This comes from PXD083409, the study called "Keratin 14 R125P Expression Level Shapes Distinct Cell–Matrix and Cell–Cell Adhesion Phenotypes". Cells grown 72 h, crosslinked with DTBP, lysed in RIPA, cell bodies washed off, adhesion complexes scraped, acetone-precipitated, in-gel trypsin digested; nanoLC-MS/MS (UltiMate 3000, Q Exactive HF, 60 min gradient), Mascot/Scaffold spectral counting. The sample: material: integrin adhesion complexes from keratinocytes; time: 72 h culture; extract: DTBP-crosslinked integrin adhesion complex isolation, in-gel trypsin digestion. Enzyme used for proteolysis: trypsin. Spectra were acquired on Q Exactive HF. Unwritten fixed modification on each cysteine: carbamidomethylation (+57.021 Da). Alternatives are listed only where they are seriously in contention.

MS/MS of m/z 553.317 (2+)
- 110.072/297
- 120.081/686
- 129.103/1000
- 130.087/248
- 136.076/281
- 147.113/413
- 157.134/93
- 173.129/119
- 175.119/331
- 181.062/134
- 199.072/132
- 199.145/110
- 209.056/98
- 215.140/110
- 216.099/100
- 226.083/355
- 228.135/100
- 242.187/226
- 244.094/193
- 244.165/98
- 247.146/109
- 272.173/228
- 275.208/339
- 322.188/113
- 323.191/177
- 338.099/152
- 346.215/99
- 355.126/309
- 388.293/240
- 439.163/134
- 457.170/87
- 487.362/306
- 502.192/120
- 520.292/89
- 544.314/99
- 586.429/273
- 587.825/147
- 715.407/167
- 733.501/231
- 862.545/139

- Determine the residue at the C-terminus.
  Lysine (K)

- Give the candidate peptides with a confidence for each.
  ENEFVVLKK - confident

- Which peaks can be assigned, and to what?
  120.08 (imm F) | 129.10 (y1-H2O+) | 130.09 (y1-NH3+) | 147.11 (y1+) | 199.15 (internal VV) | 216.10 (a2+) | 226.08 (b2-H2O+) | 242.19 (internal LK) | 244.09 (b2+) | 247.15 (internal FV) | 275.21 (y2+) | 346.22 (internal FVV) | 355.13 (b3-H2O+) | 388.29 (y3+) | 487.36 (y4+) | 502.19 (b4-H2O+) | 544.31 (prec-H2O++) | 586.43 (y5+) | 733.50 (y6+) | 862.55 (y7+)

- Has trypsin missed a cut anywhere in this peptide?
  The chain stayed uncut after K8, which makes 1.

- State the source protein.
  Keratin, type II cytoskeletal 73 (KRT73, Q86Y46), residues 233 to 241; the same sequence is also encoded elsewhere (other genes: 5).